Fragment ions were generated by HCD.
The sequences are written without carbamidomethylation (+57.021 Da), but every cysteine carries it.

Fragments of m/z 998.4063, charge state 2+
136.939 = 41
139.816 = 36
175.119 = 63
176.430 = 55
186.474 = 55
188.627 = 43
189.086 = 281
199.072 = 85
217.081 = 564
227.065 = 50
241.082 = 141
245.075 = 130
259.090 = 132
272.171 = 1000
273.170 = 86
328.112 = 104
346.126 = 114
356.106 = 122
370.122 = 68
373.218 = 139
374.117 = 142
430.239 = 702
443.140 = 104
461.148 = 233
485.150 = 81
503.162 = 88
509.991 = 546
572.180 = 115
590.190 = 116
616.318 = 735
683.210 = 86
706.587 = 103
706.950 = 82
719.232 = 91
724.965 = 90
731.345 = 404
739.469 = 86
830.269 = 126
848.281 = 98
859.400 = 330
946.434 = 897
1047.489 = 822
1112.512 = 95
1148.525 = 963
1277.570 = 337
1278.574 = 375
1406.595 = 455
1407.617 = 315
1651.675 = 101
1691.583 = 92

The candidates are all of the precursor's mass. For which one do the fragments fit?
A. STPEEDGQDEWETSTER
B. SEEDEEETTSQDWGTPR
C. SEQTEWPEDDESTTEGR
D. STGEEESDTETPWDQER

B, which is SEEDEEETTSQDWGTPR. Matched ions (b and y): 2 for A, 18 for B, 3 for C and 2 for D.

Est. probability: 99%
Assignments:
mz,ion
175.119,y1
189.086,a2
199.072,b2-H2O
217.081,b2
227.065,internal ED-H2O
241.082,internal EE-H2O
245.075,internal ED
259.090,internal EE
272.171,y2
328.112,b3-H2O
346.126,b3
356.106,internal EED-H2O
373.218,y3
374.117,internal EED
430.239,y4
443.140,b4-H2O
461.148,b4
503.162,internal EEDE
572.180,b5-H2O
590.190,b5
616.318,y5
719.232,b6
731.345,y6
830.269,b7-H2O
848.281,b7
859.400,y7
946.434,y8
1047.489,y9
1148.525,y10
1277.570,y11
1278.574,y11 M+1
1406.595,y12